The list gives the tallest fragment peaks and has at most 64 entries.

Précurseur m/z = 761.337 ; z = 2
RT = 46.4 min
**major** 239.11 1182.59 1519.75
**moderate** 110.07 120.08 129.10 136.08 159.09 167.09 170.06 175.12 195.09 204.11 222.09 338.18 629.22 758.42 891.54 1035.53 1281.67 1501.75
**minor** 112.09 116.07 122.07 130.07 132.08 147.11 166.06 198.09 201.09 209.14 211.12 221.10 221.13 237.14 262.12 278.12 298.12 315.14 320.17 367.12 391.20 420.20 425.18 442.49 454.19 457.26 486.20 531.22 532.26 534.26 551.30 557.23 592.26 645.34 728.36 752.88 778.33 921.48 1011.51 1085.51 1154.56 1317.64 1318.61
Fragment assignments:
y1 +K	147.11
y4 +ESG	420.20
y6 +GD	592.26
y7 +W	778.33
b2 +WQ	315.14
y1-H2O	129.10
b2-NH3	298.12
imm(W)	159.09
Shortlist: {"WQVENSWGDESGK": "90%"}
Mods: none; Formula: C66H92N18O24; Calculated monoisotopic mass: 1520.6532 Da

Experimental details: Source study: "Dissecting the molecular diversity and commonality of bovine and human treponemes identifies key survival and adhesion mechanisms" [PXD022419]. Sample conditions: material: cell pellet. Protease: trypsin. The mass spectrometer used for acquisition was Q Exactive.